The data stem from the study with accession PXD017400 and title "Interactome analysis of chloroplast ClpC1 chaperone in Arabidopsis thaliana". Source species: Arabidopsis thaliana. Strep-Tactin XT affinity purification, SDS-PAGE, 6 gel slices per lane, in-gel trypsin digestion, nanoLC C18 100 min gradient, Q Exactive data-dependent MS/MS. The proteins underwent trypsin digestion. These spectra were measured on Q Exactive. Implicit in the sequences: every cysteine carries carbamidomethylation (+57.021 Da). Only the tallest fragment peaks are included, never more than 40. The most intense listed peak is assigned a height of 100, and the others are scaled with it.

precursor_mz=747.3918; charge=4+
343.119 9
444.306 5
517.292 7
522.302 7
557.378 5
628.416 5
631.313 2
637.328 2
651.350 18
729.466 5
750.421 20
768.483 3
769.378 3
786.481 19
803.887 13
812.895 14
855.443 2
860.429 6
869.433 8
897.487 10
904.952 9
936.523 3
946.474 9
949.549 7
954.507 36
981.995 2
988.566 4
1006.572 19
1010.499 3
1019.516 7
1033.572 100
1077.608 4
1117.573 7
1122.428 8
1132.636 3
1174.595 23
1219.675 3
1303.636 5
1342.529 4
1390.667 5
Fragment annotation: y5 at 557.378; y6 +A at 628.416; y7 +T at 729.466; y8 +G at 786.481; y9 +Y at 949.549; y10 +G at 1006.572; y11 +A at 1077.608; b14++ at 769.378; b15++ +S at 812.895; b16++ +L at 869.433; b17++ +A at 904.952; b18+++ +T at 637.328; b20++ +AG at 1019.516; y8-H2O at 768.483; y10-H2O at 988.566; b15-H2O++ at 803.887; b16-H2O++ at 860.429; b18-H2O++ at 946.474; b19-H2O++ at 981.995; b20-H2O++ at 1010.499
Peptide: NPDKLSVLTHCNTGSLATAGYGTALGVIR (fairly high)
PTMs: only the fixed ones | Theoretical neutral mass: 2985.5342 Da | Mass error: +1.3 ppm | Share of listed intensity explained: 35% | Bond coverage: 11 of 28 | Residues whose order the peaks leave open: N1-G14, L25-R29
Further peaks fit a co-eluting peptide: DSASVPGTDIVLYR/2 at m/z 746.89, with y8 at 936.523; y9 at 1033.572; y10 at 1132.636; y11 at 1219.675